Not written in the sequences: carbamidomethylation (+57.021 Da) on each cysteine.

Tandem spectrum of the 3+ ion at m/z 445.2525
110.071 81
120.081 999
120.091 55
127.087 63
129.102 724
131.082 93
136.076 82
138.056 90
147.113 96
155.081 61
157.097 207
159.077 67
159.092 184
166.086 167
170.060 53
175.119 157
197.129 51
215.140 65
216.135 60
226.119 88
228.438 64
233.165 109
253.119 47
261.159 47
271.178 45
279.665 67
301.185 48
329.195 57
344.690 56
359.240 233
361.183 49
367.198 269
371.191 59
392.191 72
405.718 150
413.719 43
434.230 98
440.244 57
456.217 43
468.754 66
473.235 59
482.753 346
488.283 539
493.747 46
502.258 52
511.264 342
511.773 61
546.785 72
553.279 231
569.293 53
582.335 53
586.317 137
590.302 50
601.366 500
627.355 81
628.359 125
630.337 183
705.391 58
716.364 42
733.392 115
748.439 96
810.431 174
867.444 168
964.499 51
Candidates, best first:
  SKEQLFLEAIR (0.98)
Modified residues: none
Calculated monoisotopic mass: 1332.7402 Da
Precursor error: -3.4 ppm
Bonds covered: 7 of 10
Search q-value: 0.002
Protein match: IgG receptor FcRn large subunit p51 (Fcgrt, P13599)
Location: 92-102
Observed mass: 1332.736 Da
Residues whose order the peaks leave open: S1-K2, E3-Q4, A9-I10
Assignments:
mz,ion
120.081,immonium F
175.119,y1+
216.135,b2+
271.178,y2-NH3+
301.185,y5++
359.240,y3+
367.198,b6++
371.191,internal EQL
473.235,b4+
488.283,y4+
569.293,b5-NH3+
586.317,b5+
601.366,y5+
705.391,a6+
716.364,b6-NH3+
733.392,b6+
748.439,y6+

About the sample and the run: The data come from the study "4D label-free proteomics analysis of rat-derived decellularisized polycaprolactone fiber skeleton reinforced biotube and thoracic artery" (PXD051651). organism=Rattus norvegicus. The protein sample was treated with trypsin for digestion. Spectra from Orbitrap Fusion, fragmentation method HCD.